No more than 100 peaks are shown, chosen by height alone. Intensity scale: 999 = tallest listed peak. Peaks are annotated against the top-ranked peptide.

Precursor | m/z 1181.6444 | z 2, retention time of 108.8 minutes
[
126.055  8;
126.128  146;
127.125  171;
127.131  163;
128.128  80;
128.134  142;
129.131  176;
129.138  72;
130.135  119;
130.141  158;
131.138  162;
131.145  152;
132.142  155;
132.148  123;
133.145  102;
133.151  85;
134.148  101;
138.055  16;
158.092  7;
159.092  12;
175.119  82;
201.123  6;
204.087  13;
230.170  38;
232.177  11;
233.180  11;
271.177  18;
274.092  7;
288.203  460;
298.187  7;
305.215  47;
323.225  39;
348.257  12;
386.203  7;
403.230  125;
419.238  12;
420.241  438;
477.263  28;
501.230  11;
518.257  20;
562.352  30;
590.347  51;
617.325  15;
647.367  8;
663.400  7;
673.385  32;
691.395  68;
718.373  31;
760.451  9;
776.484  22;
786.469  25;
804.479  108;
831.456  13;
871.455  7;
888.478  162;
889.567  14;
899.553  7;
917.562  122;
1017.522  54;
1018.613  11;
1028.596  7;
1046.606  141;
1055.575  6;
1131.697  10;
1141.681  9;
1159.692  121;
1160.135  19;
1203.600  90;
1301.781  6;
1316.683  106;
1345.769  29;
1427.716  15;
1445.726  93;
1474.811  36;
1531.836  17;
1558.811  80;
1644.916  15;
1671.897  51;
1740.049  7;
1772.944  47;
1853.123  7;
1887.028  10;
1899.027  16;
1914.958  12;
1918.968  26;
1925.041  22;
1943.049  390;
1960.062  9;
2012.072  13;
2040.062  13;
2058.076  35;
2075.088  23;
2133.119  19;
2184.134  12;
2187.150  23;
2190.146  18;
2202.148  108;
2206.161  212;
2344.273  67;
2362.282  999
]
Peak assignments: 175.119: y1 +R, 288.203: y2 +I, 403.230: y3 +D, 518.257: y4 +D, 617.325: y5 +V, 718.373: y6 +T, 831.456: y7 +L, 888.478: y8 +G, 1017.522: y9 +E, 1203.600: y10 +W, 1316.683: y11 +L, 1445.726: y12 +E, 1558.811: y13 +I, 1671.897: y14 +L, 1772.944: y15 +T, 1943.049: y17 +GL, 420.241: b1 +[+304.2071]-N[+0.9840], 477.263: b2 +G, 590.347: b3 +L, 691.395: b4 +T, 804.479: b5 +L, 917.562: b6 +I, 1046.606: b7 +E, 1159.692: b8 +L, 1345.769: b9 +W, 1474.811: b10 +E, 1531.836: b11 +G, 1644.916: b12 +L, 1960.062: b15 +TVD, 2075.088: b16 +D, 158.092: y1-NH3, 271.177: y2-NH3, 386.203: y3-NH3, 501.230: y4-NH3, 871.455: y8-NH3, 1427.716: y12-H2O, 1925.041: y17-H2O, 673.385: b4-H2O, 786.469: b5-H2O, 899.553: b6-H2O, 1028.596: b7-H2O, 1141.681: b8-H2O, 2058.076: b16-NH3, 562.352: a3, 663.400: a4, 776.484: a5, 889.567: a6, 1018.613: a7, 1131.697: a8, 2362.282: p, 201.123: internal TV, 159.092: immonium W, 305.215: cleaved tag, 126.128: reporter ion, 127.125: reporter ion, 127.131: reporter ion, 128.128: reporter ion, 128.134: reporter ion, 129.131: reporter ion, 129.138: reporter ion, 130.135: reporter ion, 130.141: reporter ion, 131.138: reporter ion, 131.145: reporter ion, 132.142: reporter ion, 132.148: reporter ion, 133.145: reporter ion, 133.151: reporter ion, 134.148: reporter ion
Peptide call: [+304.2071]-N[+0.9840]GLTLIELWEGLTVDDIR, almost certain
Mods: a TMTpro tag on the N-terminus and deamidation on N1
Molecular formula: C100[13C]7H173N23[15N]2O34
Share of listed intensity explained: 89%
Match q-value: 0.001
Protein match: Succinyl-CoA:3-ketoacid coenzyme A transferase 1, mitochondrial (Oxct1, B2GV06)
Organism: Rattus norvegicus

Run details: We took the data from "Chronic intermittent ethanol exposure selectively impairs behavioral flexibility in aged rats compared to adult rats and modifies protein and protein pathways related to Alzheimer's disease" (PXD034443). Sample source (organism): Rattus norvegicus. Experimental condition: material: hippocampus; time: young adult (8 weeks old at start); tmt mix: ethanol gavage and water gavage rats; fraction: 3. Proteins were digested with trypsin. Instrument for these spectra: Q Exactive HF.